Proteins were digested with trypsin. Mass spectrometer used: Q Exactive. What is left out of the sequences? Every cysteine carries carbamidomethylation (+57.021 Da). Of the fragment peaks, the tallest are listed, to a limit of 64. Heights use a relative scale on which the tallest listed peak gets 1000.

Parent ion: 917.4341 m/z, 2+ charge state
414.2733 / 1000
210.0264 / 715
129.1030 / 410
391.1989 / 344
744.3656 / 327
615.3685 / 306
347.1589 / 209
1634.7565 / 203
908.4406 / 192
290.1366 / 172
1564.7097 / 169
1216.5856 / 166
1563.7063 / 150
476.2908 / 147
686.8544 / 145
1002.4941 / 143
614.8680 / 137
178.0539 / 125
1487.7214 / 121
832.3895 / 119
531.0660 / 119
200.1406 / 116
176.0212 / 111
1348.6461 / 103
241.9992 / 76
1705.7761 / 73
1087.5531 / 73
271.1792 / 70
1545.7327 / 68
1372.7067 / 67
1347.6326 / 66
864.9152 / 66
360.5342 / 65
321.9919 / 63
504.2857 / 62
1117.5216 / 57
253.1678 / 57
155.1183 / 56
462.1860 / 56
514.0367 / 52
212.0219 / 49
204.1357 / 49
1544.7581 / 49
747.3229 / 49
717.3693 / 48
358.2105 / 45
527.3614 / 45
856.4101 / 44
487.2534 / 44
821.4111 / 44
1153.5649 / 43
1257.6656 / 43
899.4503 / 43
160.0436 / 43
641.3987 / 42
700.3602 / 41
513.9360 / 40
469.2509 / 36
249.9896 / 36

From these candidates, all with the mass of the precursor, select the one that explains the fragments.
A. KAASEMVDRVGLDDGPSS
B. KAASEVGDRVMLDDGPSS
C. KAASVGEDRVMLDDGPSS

Result: A, KAASEMVDRVGLDDGPSS.

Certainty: confident, 99%
Peaks accounted for:
b2 200.1406
b3-H2O 253.1678
b3 271.1792
y3 290.1366
y4 347.1589
b4 358.2105
y5 462.1860
b5-H2O 469.2509
b5 487.2534
b13(2+) 686.8544
b7 717.3693
b14(2+) 744.3656
y8 747.3229
b16(2+) 821.4111
b8 832.3895
b17-NH3(2+) 856.4101
b17(2+) 864.9152
p-H2O(2+) 908.4406
y10 1002.4941
b10 1087.5531
y11 1117.5216
y12 1216.5856
b12 1257.6656
y13 1347.6326
y13 isotope 1348.6461
b13 1372.7067
b14 1487.7214
b15 1544.7581
y15 1563.7063
y15 isotope 1564.7097
y16 1634.7565
y17 1705.7761